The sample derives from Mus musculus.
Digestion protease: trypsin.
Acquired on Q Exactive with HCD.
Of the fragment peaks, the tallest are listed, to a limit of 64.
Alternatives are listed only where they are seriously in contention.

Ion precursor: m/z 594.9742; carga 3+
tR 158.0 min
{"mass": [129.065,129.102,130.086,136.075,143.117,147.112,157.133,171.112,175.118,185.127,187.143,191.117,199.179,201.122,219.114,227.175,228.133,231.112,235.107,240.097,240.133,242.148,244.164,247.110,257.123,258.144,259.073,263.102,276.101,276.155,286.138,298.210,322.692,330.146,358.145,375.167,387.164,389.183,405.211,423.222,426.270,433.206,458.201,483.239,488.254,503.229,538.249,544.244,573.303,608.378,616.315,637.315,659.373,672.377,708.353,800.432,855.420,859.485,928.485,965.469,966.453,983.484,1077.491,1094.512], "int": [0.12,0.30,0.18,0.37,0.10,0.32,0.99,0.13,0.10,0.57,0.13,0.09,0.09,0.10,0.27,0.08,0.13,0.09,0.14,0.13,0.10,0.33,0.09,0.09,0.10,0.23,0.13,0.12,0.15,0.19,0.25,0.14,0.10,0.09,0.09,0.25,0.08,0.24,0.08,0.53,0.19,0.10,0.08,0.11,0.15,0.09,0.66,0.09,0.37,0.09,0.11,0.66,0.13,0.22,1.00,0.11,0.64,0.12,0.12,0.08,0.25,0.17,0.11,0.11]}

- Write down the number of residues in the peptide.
  15 residues in total.

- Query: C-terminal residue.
  Lysine, K.

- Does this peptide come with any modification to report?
  Yes, this peptide carries oxidation on M5.

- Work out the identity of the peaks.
  129.102: y1-H2O
130.086: y1-NH3
143.117: int AV-CO
147.112: y1
157.133: a2
171.112: int AV
185.127: b2
191.117: int FA-CO
199.179: int LL-CO
219.114: int FA
227.175: int LL
228.133: int VQ
235.107: int DF-CO
242.148: int LQ
247.110: int M[Oxidation]V
257.123: int QQ
258.144: y2-H2O
263.102: int DF
276.101: int QM[Oxidation]
276.155: y2
286.138: int AVD
298.210: b3
375.167: int QM[Oxidation]V
389.183: int LQM[Oxidation]
405.211: y3-H2O
423.222: y3
426.270: b4
433.206: int FAVD
483.239: y8-H2O++
488.254: int LQM[Oxidation]V
503.229: int QM[Oxidation]VQ
538.249: y4
573.303: b5
608.378: b6-CH4SO
637.315: y5
672.377: b6
708.353: y6
800.432: b7
855.420: y7
928.485: b8
965.469: y8-H2O
966.453: y8-NH3
983.484: y8
1094.512: y9-NH3

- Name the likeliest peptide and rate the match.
    ALLQM[Oxidation]VQQFAVDFEK | very strong

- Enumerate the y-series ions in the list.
  y1, y2, y3, y4, y5, y6, y7 and y8.